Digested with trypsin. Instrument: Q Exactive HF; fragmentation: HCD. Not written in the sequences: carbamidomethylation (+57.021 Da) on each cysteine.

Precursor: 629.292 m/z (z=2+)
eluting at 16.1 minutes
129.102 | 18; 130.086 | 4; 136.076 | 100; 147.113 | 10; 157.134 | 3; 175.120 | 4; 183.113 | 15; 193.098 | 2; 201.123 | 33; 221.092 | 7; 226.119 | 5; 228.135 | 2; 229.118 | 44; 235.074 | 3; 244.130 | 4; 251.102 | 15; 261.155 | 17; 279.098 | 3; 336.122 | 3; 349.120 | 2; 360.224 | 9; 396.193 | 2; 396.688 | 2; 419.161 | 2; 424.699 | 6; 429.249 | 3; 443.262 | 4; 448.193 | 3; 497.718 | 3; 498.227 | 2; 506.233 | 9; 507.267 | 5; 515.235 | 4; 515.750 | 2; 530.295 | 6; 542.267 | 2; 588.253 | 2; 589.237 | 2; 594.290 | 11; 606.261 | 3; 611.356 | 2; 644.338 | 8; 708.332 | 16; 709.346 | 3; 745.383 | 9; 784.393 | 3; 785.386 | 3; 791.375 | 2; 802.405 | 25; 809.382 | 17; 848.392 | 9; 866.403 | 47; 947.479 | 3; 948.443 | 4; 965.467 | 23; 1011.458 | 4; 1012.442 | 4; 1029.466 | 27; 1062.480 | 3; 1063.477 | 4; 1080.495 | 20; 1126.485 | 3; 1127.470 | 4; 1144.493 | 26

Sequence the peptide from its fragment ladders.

The precursor at m/z 629.292, charge 2+, has a neutral mass of 1256.569 Da.

y ladder from the C-terminus, baseline water + proton = 19.018:
y1 147.113: +128.095 = K
y2 261.155: +114.042 = N
y3 360.224: +99.069 = V
y5 594.290: +234.066 = a gap that may be M(+15.99) + S (this step gives no order)
y6 708.332: +114.042 = N
y7 809.382: +101.050 = T
y8 866.403: +57.021 = G
y9 1029.466: +163.063 = Y
y10 1144.493: +115.027 = D
From the last y ion to the whole peptide (MH+): 113.08 = L/I

From these steps alone: LDYGTN<gap 234.066>VNK. Mass does not tell L from I, so L stands for either.

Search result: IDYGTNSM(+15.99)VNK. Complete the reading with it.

234.066 Da is SM(+15.99), whose residues add up to 234.067.
Whole peptide: calculated 1256.571 Da, measured 1256.569.

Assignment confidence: 99%
Peaks accounted for: 147.113 y1, 261.155 y2, 360.224 y3, 594.290 y5, 708.332 y6, 809.382 y7, 866.403 y8, 1029.466 y9, 515.235 y9^2, 1144.493 y10, 229.118 b2, 129.102 y1-H2O, 130.086 y1-NH3, 244.130 y2-NH3, 443.262 y4-CH4SO, 530.295 y5-CH4SO, 644.338 y6-CH4SO, 745.383 y7-CH4SO, 791.375 y7-H2O, 396.193 y7-H2O^2, 802.405 y8-CH4SO, 848.392 y8-H2O, 424.699 y8-H2O^2, 965.467 y9-CH4SO, 1011.458 y9-H2O, 1012.442 y9-NH3, 506.233 y9-H2O^2, 1080.495 y10-CH4SO, 1126.485 y10-H2O, 1127.470 y10-NH3, 201.123 a2, 193.098 internal YG-CO, 221.092 internal YG, 235.074 internal SM(+15.99), 251.102 internal DY-CO, 279.098 internal DY, 336.122 internal DYG, 349.120 internal NSM(+15.99), 136.076 Imm-Y